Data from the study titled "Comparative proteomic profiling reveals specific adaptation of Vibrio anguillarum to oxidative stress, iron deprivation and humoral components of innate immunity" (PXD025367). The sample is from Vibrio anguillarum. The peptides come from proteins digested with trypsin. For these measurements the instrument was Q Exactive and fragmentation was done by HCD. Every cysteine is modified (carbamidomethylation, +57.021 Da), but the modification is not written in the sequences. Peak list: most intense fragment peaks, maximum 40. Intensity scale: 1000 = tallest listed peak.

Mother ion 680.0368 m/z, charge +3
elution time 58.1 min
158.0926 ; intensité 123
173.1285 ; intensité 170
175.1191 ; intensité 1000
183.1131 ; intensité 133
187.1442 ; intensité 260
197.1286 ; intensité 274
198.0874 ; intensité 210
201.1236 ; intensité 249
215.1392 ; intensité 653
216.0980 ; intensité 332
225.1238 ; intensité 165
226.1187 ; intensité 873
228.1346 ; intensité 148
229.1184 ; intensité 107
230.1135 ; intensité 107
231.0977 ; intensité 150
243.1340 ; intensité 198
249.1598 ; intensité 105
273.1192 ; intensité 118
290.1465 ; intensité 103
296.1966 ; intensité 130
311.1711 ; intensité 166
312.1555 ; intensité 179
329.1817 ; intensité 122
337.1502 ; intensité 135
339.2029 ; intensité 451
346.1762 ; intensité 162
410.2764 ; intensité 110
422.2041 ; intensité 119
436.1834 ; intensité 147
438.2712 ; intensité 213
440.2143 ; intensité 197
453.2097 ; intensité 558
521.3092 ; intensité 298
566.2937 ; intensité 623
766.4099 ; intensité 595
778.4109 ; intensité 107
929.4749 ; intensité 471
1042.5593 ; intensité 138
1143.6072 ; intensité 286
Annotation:
175.1191 → y(1)
290.1465 → y(2)
453.2097 → y(3)
566.2937 → y(4)
766.4099 → y(6)
929.4749 → y(7)
1042.5593 → y(8)
1143.6072 → y(9)
243.1340 → b(2)
158.0926 → y(1)-NH3
273.1192 → y(2)-NH3
436.1834 → y(3)-NH3
225.1238 → b(2)-H2O
312.1555 → b(3)-H2O
440.2143 → b(4)-H2O
778.4109 → b(7)-H2O
215.1392 → a(2)
173.1285 → internal-LS-CO
183.1131 → internal-LS-H2O
198.0874 → internal-SQ-H2O
201.1236 → internal-LS
216.0980 → internal-SQ
226.1187 → internal-QP
311.1711 → internal-LSQ-H2O
329.1817 → internal-LSQ
339.2029 → internal-PQL
438.2712 → internal-PQLV
Call: ELSQPQLVTLYSLLYDR
Est. probability: 0.99
Modified residues: none
Theoretical neutral mass: 2037.0783 Da
Share of listed intensity explained: 80%
Backbone bonds with an ion: 9 of 16
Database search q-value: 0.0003
From protein: Phosphoribosylformylglycinamidine synthase (purL, A0AAW4AUM6)
Position in protein: 118-134
Species: Vibrio anguillarum
Observed mass: 2037.089 Da
Residues whose order the peaks leave open: E1-L2, S3-V8, S12-L13